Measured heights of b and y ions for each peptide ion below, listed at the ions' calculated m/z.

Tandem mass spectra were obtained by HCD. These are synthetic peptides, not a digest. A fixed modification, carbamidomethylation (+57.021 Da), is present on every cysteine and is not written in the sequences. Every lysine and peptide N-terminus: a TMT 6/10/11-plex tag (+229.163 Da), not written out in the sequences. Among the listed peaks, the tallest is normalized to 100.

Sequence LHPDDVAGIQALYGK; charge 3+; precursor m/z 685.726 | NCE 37
298.684 2 y3++
343.254 13 b1
346.700 11 b4++
376.276 20 y1
404.214 87 b5++
433.297 95 y2
453.748 34 b6++
480.313 49 b2
489.266 28 b7++
517.777 92 b8++
574.319 11 b9++
596.361 100 y3
638.348 12 b10++
673.867 6 b11++
692.393 5 b4
709.445 39 y4
780.482 30 y5
807.420 19 b5
906.488 10 b6
908.540 13 y6
977.525 8 b7
1034.547 23 b8
1078.646 2 y8
1147.631 8 b9
1275.689 1 b10

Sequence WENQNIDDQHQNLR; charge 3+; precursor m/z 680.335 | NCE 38
175.119 68 y1
288.203 19 y2
334.185 51 y5++
398.215 3 y6++
402.246 52 y3
416.250 75 b1
455.728 11 y7++
530.305 94 y4
545.292 100 b2
569.784 4 y9++
659.335 83 b3
667.363 64 y5
755.350 3 b10++
787.394 65 b4
795.422 41 y6
819.379 2 b11++
876.400 3 b12++
901.437 60 b5
910.449 34 y7
1014.521 6 b6
1025.476 55 y8
1129.548 9 b7
1138.560 11 y9
1244.574 14 b8
1252.603 6 y10
1372.633 6 b9

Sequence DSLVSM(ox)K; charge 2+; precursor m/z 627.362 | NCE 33
345.197 91 b1
376.276 45 y1
432.229 44 b2
523.311 12 y2
545.313 82 b3
610.343 53 y3
644.382 100 b4
709.412 27 y4
731.414 30 b5
822.496 11 y5
878.449 4 b6
909.528 20 y6

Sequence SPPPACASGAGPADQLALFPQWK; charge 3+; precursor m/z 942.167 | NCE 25
317.202 22 b1
376.276 12 y1
394.237 15 y4++
467.771 7 y5++
562.355 7 y2
679.398 7 b5
680.403 2 y9++
690.414 2 y3
787.466 100 y4
821.961 5 y12++
839.428 7 b6
850.472 5 y13++
910.465 12 b7
914.501 3 y15++
934.535 41 y5
997.497 12 b8
1047.619 19 y6
1054.519 5 b9
1118.656 19 y7
1125.556 25 b10
1182.578 17 b11
1231.740 5 y8
1350.667 3 b13
1465.694 2 b14
1593.753 2 b15

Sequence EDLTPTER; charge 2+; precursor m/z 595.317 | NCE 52
175.119 82 y1
304.162 7 y2
359.213 20 b1
405.209 3 y3
474.240 100 b2
502.262 10 y4
587.324 20 b3
603.310 1 y5
688.371 7 b4
716.394 5 y6

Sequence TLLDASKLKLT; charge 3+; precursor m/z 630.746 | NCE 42
331.218 47 b1
444.302 40 b2
557.386 28 b3
590.407 26 y3
594.374 22 b7++
609.913 64 y7++
650.916 19 b8++
667.426 12 y8++
672.413 100 b4
703.492 21 y4
723.968 16 y9++
743.450 20 b5
780.510 17 y10++
830.482 14 b6
1333.846 6 y8

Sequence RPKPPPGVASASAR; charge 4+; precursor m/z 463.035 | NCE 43
175.119 64 y1
193.639 7 b1++
242.166 2 b2++
246.156 10 y2
280.866 6 b3+++
313.216 24 b4+++
333.188 47 y3
345.567 68 b5+++
377.918 31 b6+++
386.271 30 b1
396.925 49 b7+++
404.225 52 y4
408.222 3 y9++
420.795 20 b3++
429.948 13 b8+++
453.627 14 b9+++
456.749 5 y10++
469.321 22 b4++
482.638 8 b10+++
483.324 17 b2
491.257 100 y5
517.847 29 b5++
562.294 96 y6
566.374 19 b6++
594.885 96 b7++
644.419 21 b8++
661.363 7 y7
679.937 9 b9++
718.384 21 y8
723.453 7 b10++
815.437 23 y9
912.490 6 y10
1009.543 4 y11
1188.762 4 b7

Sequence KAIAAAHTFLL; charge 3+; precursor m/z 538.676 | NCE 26
132.102 6 y1
245.186 26 y2
294.218 3 b1++
329.736 3 b2++
386.278 9 b3++
392.254 6 y3
421.797 3 b4++
492.834 100 b6++
561.363 66 b7++
611.887 51 b8++
685.421 17 b9++
913.624 3 b5
984.661 11 b6

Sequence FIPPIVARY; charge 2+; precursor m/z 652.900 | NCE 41
182.081 2 y1
338.182 5 y2
377.239 100 b1
409.219 4 y3
490.323 91 b2
508.288 5 y4
562.363 2 b8++
587.375 3 b3
621.372 2 y5
718.425 12 y6
797.512 20 b5
815.477 67 y7
896.581 2 b6
928.561 13 y8
967.618 4 b7

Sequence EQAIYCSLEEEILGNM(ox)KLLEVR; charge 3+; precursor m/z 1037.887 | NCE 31
175.119 67 y1
274.187 100 y2
359.213 67 b1
487.271 33 b2
558.308 67 b3
671.393 100 b4
834.456 33 b5
994.487 33 b6
1081.519 33 b7
1194.603 33 b8
1221.135 67 y18++
1304.756 67 y9
1313.195 33 y20++
1323.645 33 b9
1419.737 67 b20++
1581.730 33 b11

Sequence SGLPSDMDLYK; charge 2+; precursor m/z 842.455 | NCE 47
317.202 47 b1
374.224 100 b2
376.276 28 y1
487.308 28 b3
539.339 12 y2
652.423 7 y3
767.450 1 y4
786.419 8 b6
898.491 1 y5
1032.487 4 b8